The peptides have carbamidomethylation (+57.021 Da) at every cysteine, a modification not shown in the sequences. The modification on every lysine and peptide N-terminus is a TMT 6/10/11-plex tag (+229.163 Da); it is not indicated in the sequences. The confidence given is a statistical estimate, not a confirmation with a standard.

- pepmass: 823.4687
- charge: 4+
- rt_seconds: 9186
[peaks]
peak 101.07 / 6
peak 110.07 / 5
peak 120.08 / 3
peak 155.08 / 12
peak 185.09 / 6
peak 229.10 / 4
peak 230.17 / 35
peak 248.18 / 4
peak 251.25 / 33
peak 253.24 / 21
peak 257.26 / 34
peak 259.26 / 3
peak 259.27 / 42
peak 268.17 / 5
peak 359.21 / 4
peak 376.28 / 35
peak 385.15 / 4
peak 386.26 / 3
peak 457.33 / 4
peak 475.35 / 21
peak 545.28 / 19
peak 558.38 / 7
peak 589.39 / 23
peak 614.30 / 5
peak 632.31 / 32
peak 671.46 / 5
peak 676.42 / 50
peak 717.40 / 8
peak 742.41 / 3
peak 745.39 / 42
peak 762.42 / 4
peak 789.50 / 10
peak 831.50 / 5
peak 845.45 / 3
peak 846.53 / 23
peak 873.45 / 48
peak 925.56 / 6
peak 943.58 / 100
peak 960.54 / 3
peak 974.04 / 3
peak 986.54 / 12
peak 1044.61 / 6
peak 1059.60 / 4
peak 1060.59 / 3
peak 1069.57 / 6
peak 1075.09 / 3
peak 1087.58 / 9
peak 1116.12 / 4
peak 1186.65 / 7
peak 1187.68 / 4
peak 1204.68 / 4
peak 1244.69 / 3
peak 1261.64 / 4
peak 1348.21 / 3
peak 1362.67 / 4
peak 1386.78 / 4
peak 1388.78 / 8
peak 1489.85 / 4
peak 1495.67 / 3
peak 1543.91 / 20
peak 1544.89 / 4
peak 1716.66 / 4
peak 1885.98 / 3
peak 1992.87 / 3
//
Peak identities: y1 at 376.28, y2 at 475.35, y3 at 589.39, y4 at 676.42, y5 at 789.50, y6 at 846.53, y7 at 943.58, b1 at 359.21, b3 at 545.28, b4 at 632.31, b5 at 745.39, b6 at 873.45, b7 at 986.54, b8 at 1087.58, b9 at 1186.65, b10 at 1543.91, y2-H2O at 457.33, b4-H2O at 614.30, b8-H2O at 1069.57, a5 at 717.40, a6 at 845.45, internal PG at 155.08, internal PM at 229.10, internal PGL at 268.17, internal TVK at 558.38, internal LTVK at 671.46, immonium Q at 101.07, whole tag at 230.17
Candidate: EADSLQLTVKPMSSVTTTPGLSNVK
Confidence in the match: confident, 99%
Mods: only the fixed ones | Monoisotopic mass: 3289.8412 Da | Precursor error: +1.4 ppm | Intensity explained: 68% | Protein match: Uncharacterized protein (MGAL_10B030373, A0A8B6DR16) | Location: 1172-1196 | Species: Mytilus galloprovincialis | Observed mass: 3289.846 Da

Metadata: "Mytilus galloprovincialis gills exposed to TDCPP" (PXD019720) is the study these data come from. The analysed material came from Mytilus galloprovincialis. Conditions of this sample: run type: fraction series; material: gills; mixed conditions: control, solvent control (acetone) and TDCPP 10 µg/L at 7 and 28 days; extract: high pH reversed-phase peptide fraction; fraction: fraction 6. Digestion protease: trypsin. Mass spectrometer: LTQ Orbitrap Elite.